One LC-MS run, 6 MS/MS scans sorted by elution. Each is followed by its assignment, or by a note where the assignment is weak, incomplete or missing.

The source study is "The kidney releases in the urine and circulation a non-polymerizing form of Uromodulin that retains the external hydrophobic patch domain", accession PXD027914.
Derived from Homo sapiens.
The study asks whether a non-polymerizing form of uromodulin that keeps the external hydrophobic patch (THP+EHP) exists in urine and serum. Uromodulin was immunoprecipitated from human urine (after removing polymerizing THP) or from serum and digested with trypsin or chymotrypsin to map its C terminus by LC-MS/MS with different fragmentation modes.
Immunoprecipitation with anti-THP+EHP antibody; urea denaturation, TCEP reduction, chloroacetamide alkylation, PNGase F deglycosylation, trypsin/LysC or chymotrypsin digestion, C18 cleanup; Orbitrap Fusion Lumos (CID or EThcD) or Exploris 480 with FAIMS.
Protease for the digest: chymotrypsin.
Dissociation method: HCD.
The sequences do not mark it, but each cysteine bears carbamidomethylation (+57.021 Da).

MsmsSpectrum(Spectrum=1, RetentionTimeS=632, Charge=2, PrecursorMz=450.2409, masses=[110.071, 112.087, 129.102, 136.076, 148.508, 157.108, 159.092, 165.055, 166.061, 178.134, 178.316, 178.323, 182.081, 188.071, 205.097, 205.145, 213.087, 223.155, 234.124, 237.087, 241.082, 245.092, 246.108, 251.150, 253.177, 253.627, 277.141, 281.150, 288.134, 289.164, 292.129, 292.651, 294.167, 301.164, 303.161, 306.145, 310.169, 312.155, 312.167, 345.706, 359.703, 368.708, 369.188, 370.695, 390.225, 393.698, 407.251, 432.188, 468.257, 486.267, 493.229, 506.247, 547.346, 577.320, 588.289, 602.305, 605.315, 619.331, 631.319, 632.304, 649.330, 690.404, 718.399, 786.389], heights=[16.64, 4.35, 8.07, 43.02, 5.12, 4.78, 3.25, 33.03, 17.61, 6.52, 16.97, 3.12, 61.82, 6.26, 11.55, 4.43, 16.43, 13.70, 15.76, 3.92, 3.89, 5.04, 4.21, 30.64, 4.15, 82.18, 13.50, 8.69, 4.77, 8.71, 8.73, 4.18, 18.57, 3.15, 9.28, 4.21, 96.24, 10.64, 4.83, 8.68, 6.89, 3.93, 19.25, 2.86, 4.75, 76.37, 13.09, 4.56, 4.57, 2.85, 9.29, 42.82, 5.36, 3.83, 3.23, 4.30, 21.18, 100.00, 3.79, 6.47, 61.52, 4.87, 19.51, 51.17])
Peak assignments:
182.081: y1+ +Y
281.150: y2+ +V
493.229: y4+ +PD
649.330: y5+ +R
786.389: y6+ +H
393.698: y6++
251.150: b2+ +LH
407.251: b3+ +R
619.331: b5+ +PD
310.169: b5++
718.399: b6+ +V
359.703: b6++
631.319: y5-H2O+
632.304: y5-NH3+
390.225: b3-NH3+
602.305: b5-NH3+
301.164: b5-H2O++
223.155: a2+
690.404: a6+
213.087: internal PD
294.167: internal HR
312.155: internal PDV
369.188: internal RPD
468.257: internal RPDV
506.247: internal HRPD
110.071: imm. H
112.087: imm. R-NH3
136.076: imm. Y
Proposed peptide: LHRPDVY
P(correct): 99%

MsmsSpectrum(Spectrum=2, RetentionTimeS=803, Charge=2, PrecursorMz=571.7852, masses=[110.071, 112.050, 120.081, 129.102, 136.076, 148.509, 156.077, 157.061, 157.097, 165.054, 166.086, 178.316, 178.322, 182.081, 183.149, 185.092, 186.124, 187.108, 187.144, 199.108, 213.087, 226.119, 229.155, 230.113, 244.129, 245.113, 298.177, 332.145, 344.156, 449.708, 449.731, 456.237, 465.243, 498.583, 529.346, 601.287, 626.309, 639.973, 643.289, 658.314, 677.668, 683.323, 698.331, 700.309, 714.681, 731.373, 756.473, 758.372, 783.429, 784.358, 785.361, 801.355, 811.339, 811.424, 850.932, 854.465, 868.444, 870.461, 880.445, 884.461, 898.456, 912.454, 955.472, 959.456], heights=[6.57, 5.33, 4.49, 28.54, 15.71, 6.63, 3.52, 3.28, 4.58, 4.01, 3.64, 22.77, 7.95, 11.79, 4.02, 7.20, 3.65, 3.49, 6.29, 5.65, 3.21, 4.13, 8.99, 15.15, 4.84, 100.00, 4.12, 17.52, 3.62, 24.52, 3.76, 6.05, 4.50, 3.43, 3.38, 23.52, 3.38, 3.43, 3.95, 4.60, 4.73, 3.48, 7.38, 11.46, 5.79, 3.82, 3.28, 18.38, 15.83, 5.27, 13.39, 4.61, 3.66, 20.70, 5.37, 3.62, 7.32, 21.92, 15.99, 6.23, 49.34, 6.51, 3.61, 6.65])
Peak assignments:
245.113: y2+ +PE
332.145: y3+ +S
601.287: b5+
811.424: b7+ +PL
898.456: b8+ +S
449.731: b8++
880.445: b8-H2O+
783.429: a7+
870.461: a8+
298.177: internal PLS
Proposed peptide: MQRGQPLSPE
P(correct): 90%

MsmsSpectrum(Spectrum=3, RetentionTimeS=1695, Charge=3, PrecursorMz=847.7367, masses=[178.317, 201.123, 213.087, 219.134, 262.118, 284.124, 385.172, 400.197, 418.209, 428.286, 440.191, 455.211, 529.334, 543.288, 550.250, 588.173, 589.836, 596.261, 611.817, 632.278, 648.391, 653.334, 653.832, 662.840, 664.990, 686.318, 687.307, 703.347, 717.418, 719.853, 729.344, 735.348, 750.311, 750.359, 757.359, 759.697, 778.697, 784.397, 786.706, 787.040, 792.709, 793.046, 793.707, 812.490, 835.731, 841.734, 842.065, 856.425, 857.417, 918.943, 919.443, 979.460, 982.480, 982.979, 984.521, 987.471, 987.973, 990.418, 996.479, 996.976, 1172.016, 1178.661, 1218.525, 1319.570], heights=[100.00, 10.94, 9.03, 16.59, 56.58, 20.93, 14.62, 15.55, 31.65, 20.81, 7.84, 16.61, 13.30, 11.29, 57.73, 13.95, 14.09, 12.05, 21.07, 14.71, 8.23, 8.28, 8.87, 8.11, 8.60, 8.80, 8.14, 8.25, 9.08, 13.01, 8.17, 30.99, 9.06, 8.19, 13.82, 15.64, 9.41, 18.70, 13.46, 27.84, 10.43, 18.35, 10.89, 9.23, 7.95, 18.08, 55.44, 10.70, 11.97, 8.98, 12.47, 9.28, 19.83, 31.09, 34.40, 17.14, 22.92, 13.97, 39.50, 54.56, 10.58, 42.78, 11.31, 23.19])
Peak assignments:
550.250: y5+
990.418: y9+
687.307: b6+
857.417: b8+ +AV
662.840: b12++
719.853: b13++ +N
996.479: b18++
653.832: b12-H2O++
918.943: b17-H2O++
919.443: b17-NH3++
987.471: b18-H2O++
987.973: b18-NH3++
841.734: precursor-H2O+++
842.065: precursor-NH3+++
284.124: internal PN[Deamidated]A
385.172: internal PN[Deamidated]AT
996.976: b18++ M+1
Proposed peptide: TREENGAVKTHTNISESHPN[Deamidated]ATF
P(correct): 70%
Alternative assignments: none of these (30%)

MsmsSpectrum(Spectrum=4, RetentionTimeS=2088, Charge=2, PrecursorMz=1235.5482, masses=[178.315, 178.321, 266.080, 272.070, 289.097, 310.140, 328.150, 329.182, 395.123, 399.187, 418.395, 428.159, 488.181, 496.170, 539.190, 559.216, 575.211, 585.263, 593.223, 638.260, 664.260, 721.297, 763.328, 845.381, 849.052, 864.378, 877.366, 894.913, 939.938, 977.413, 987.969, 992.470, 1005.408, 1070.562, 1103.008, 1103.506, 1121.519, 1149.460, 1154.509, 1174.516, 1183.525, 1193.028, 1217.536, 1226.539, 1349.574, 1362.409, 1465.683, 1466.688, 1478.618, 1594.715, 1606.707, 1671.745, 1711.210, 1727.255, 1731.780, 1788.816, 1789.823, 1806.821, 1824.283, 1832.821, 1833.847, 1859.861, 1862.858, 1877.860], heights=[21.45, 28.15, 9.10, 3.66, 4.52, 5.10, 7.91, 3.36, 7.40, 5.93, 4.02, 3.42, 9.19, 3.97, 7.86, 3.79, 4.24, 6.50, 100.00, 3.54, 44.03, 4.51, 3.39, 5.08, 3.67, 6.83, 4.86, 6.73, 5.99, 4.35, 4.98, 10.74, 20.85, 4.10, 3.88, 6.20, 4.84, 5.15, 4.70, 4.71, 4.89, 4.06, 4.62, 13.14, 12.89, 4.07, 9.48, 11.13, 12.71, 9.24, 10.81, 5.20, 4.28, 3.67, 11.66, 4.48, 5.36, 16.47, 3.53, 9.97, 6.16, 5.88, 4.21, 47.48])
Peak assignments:
266.080: y2+ +CS
395.123: y3+ +E
496.170: y4+ +T
593.223: y5+ +P
664.260: y6+ +A
763.328: y7+ +V
864.378: y8+ +T
992.470: y9+ +K
1121.519: y10+ +E
1465.683: y14+
1594.715: y15+ +E
1731.780: y16+ +H
1832.821: y17+ +T
539.190: b4+
638.260: b5+ +V
1005.408: b8+ +THE
1149.460: b10+ +GS
1349.574: b12+ +TV
1478.618: b13+ +E
1606.707: b14+ +K
1806.821: b16+ +TV
1877.860: b17+ +A
987.969: b18++ +P
1103.008: b20++ +TE
575.211: y5-H2O+
1103.506: y10-H2O+
721.297: b6-H2O+
845.381: b15-H2O++
1788.816: b16-H2O+
894.913: b16-H2O++
1859.861: b17-H2O+
1174.516: b21-NH3++
977.413: a8+
1226.539: precursor-H2O++
289.097: internal CQ
310.140: internal PTE-H2O
328.150: internal PTE
329.182: internal QVT
399.187: internal APTE
488.181: internal PTEC
1466.688: y14+ M+1
1789.823: b16-H2O+ M+1
Proposed peptide: YSCQVTHEGSTVEKTVAPTECS
P(correct): 99%

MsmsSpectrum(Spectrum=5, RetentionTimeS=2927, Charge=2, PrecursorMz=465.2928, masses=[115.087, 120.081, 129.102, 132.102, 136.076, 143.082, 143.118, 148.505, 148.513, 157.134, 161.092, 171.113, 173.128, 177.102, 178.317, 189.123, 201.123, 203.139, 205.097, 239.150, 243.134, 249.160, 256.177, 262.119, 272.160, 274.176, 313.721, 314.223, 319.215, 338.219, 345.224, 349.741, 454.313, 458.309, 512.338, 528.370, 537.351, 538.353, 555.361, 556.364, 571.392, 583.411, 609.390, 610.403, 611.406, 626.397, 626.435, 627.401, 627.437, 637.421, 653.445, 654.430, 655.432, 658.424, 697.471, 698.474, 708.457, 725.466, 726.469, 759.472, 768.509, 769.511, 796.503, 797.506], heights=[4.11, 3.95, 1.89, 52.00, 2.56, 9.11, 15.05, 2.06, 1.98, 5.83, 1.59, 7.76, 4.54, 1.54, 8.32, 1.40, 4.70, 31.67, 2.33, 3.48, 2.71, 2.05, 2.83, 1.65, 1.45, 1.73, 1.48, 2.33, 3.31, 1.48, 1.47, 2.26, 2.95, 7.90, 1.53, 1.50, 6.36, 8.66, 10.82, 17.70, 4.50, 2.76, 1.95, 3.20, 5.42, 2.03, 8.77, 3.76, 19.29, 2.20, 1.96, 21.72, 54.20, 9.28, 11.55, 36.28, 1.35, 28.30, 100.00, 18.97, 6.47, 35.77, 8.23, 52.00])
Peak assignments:
189.123: y2+ +VA
345.224: y3+ +R
458.309: y4+ +L
571.392: y5+ +I
658.424: y6+ +S
759.472: y7+ +T
171.113: b2+ +AV
272.160: b3+ +T
143.118: a2+
Proposed peptide: AVTSILRVA
P(correct): 90%

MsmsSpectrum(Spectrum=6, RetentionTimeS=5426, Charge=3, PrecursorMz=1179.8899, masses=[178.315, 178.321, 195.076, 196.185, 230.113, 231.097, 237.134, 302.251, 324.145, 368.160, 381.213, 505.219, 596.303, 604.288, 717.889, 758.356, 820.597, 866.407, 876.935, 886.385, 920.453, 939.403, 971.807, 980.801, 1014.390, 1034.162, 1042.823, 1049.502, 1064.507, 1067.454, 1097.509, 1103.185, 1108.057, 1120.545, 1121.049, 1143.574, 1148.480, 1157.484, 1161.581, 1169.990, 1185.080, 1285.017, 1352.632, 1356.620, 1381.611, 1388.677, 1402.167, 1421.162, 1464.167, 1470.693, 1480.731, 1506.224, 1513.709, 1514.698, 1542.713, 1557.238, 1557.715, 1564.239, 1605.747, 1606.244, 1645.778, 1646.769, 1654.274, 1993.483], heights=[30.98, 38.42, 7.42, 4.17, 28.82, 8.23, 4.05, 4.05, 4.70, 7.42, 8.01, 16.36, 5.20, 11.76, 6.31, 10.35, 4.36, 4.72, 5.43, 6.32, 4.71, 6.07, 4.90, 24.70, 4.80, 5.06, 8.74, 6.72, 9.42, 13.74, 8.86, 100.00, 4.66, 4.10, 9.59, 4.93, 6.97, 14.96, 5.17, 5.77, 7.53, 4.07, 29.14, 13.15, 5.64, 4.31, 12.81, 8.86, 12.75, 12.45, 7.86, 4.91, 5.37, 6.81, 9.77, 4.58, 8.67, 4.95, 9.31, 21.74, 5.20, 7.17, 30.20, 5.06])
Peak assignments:
368.160: y2+ +WY
505.219: y3+ +H
604.288: y4+ +V
939.403: y7+ +GYD
1067.454: y9+ +GA
1381.611: y12+ +SNI
1356.620: y25++
1464.167: y28++ +SGA
1513.709: y29++ +V
1557.238: y30++ +S
1605.747: y31++ +P
1654.274: y32++ +P
1103.185: y32+++
230.113: b2+ +TQ
1645.778: y32-NH3++
381.213: internal PPSV
1606.244: y31++ M+1
Proposed peptide: TQPPSVSGAPGQRVTISCTGSSSNIGAGYDVHWY isolated at M+1
P(correct): 90%